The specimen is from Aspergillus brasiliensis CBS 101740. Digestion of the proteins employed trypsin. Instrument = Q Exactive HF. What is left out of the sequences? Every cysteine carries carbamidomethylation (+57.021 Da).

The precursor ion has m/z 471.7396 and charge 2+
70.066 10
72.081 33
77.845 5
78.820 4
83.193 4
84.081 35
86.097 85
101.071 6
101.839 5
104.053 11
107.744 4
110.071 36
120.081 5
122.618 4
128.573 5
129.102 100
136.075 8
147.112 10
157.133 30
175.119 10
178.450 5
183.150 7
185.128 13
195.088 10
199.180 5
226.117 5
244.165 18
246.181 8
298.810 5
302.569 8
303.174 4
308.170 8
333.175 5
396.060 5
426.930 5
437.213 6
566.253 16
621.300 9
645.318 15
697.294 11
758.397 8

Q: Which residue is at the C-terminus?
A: Valine, V.

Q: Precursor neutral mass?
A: By the relation M = (m/z − 1.00728) × 2, M is 941.465 Da.

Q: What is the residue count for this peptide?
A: 8 residues in total.

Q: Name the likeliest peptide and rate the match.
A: HGLEEMKV (0.95)

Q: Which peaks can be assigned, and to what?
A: 72.081 = imm. V | 84.081 = imm. K-17 | 86.097 = imm. L/I | 104.053 = imm. M | 110.071 = imm. H | 195.088 = b2 | 246.181 = y2 | 308.170 = b3 | 437.213 = b4 | 566.253 = b5 | 697.294 = b6

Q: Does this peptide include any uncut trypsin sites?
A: Missed cleavage count: 1; located after K7.

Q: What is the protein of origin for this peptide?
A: Translationally-controlled tumor protein homolog (ASPBRDRAFT_39679, A0A1L9USD1), residues 172 to 179.